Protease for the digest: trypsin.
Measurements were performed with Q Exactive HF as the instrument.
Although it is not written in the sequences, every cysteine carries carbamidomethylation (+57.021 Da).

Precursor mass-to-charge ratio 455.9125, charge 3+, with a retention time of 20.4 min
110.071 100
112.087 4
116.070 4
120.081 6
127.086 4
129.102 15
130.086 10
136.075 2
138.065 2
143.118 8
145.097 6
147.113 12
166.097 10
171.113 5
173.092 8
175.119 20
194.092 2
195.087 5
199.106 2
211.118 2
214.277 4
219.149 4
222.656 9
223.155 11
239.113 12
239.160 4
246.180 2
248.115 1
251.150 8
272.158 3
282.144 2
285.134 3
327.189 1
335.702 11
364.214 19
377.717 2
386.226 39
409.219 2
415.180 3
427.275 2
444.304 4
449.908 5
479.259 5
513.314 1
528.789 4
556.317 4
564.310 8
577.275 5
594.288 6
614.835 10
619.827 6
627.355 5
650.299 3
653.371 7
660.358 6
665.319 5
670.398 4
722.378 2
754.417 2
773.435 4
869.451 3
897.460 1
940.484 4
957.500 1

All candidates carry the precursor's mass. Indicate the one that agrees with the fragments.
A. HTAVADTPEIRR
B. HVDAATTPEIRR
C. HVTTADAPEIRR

Option: A; peptide: HTAVADTPEIRR.

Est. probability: 99%
Identified fragments:
- H immonium, 110.071
- y(6)^2+, 386.226
- y(1), 175.119
- b(2), 239.113
- y(5)^2+, 335.702
- y(11)^2+, 614.835
- y(3)^2+, 222.656
- y(10)^2+, 564.310
- int(AV-CO), 143.118
- int(TA), 173.092
- y(5)-NH3, 653.371
- int(TA-CO), 145.097
- b(6)-H2O, 577.275
- prec-H2O^3+, 449.908
- y(8)^2+, 479.259
- int(AV), 171.113
- y(4)-NH3, 556.317
- y(9)^2+, 528.789
- y(3), 444.304
- y(5), 670.398
- y(8)-NH3, 940.484
- R-NH3 immonium, 112.087
- y(7)-NH3, 869.451
- int(TAV), 272.158
- y(6)-NH3, 754.417
- a(2), 211.118
- y(3)-NH3, 427.275
- b(4), 409.219
- y(6)-NH3^2+, 377.717
- int(TP), 199.106
- y(5)-NH3^2+, 327.189